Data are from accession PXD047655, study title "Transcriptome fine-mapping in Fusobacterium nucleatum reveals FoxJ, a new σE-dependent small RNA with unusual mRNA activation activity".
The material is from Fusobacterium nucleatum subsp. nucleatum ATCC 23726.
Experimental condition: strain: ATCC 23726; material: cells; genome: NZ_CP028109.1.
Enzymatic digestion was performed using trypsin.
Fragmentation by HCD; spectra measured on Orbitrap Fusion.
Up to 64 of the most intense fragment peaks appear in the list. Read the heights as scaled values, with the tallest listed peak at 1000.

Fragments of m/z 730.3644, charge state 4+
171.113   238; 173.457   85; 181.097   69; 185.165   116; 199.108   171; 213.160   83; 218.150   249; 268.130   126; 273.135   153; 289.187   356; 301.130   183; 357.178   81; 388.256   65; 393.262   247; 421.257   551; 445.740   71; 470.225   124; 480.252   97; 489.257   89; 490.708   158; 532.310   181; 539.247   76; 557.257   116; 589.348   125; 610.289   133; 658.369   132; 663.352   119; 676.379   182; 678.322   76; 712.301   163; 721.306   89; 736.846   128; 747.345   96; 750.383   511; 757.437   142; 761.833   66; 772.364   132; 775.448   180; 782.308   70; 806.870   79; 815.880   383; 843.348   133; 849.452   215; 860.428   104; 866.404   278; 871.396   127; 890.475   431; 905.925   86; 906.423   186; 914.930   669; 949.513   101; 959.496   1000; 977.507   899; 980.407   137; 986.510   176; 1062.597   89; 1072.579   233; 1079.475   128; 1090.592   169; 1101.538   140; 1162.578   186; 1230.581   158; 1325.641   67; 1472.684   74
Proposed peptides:
1. VLAHPASVDSIPTSANQEDHVSMGSVAAK: firm
PTMs: none
Share of listed intensity explained: 82%
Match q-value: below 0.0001
Taxon: Fusobacterium nucleatum
Matched peaks: 218.150 y2; 289.187 y3; 388.256 y4; 532.310 y6; 663.352 y7; 750.383 y8; 849.452 y9; 986.510 y10; 1101.538 y11; 1230.581 y12; 1472.684 y14; 736.846 y14(2+); 772.364 y15(2+); 815.880 y16(2+); 866.404 y17(2+); 914.930 y18(2+); 610.289 y18(3+); 213.160 b2; 421.257 b4; 589.348 b6; 676.379 b7; 775.448 b8; 890.475 b9; 445.740 b9(2+); 977.507 b10; 489.257 b10(2+); 1090.592 b11; 806.870 y16-H2O(2+); 905.925 y18-H2O(2+); 906.423 y18-NH3(2+); 658.369 b7-H2O; 757.437 b8-H2O; 959.496 b10-H2O; 480.252 b10-H2O(2+); 1072.579 b11-H2O; 185.165 a2; 393.262 a4; 949.513 a10; 1062.597 a11; 171.113 int(VA); 181.097 int(PT-H2O); 199.108 int(PT); 357.178 int(PTSA); 470.225 int(PASVD); 557.257 int(PASVDS)